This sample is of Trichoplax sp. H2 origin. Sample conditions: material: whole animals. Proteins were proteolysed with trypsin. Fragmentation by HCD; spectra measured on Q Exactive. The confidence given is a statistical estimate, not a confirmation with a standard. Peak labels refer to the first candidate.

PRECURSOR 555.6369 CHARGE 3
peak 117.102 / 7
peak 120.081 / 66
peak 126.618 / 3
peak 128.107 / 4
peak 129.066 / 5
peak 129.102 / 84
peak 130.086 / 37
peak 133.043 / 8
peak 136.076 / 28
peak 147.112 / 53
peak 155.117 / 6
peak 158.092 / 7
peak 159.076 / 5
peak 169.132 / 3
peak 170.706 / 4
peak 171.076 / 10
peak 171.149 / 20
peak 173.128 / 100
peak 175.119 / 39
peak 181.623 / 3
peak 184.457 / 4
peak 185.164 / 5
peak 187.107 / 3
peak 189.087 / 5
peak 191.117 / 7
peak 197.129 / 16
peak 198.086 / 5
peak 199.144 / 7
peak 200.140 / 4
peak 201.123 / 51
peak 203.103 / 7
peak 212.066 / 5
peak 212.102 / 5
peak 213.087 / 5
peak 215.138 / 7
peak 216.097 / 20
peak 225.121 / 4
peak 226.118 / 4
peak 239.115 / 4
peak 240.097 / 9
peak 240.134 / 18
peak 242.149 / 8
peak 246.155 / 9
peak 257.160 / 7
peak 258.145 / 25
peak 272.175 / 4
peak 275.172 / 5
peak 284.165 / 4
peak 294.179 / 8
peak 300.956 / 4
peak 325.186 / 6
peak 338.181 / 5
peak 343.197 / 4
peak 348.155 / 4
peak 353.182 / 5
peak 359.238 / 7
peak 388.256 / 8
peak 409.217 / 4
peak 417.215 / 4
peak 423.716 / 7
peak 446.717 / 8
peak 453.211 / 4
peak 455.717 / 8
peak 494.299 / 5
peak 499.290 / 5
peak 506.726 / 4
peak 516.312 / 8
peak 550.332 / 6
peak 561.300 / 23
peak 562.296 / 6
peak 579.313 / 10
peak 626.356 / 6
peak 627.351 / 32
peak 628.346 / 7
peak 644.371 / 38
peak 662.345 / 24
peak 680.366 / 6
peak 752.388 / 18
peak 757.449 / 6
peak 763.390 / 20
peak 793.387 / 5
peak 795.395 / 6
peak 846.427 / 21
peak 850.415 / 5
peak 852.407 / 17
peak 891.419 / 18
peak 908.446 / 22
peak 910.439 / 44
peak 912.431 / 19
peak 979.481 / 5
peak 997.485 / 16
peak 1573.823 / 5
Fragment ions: y(1) 147.112 | y(2) 275.172 | y(3) 388.256 | y(4) 516.312 | y(5) 644.371 | y(6) 757.449 | b(5) 579.313 | b(6) 680.366 | b(8) 908.446 | y(1)-H2O 129.102 | y(1)-NH3 130.086 | y(2)-H2O 257.160 | y(2)-NH3 258.145 | y(4)-NH3 499.290 | y(5)-NH3 627.351 | b(5)-H2O 561.300 | b(6)-H2O 662.345 | b(8)-NH3 891.419 | imm Y 136.076
Best match: KSYSITNNIQQIQK
Match probability: 0.99
Elemental formula: C72H121N21O24
Bond coverage: 8 of 13
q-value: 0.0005
From protein: Peptidase C1A papain C-terminal domain-containing protein (TRIADDRAFT_63119, B3S1Y3)
Position in protein: 229-242
Observed mass: 1663.889 Da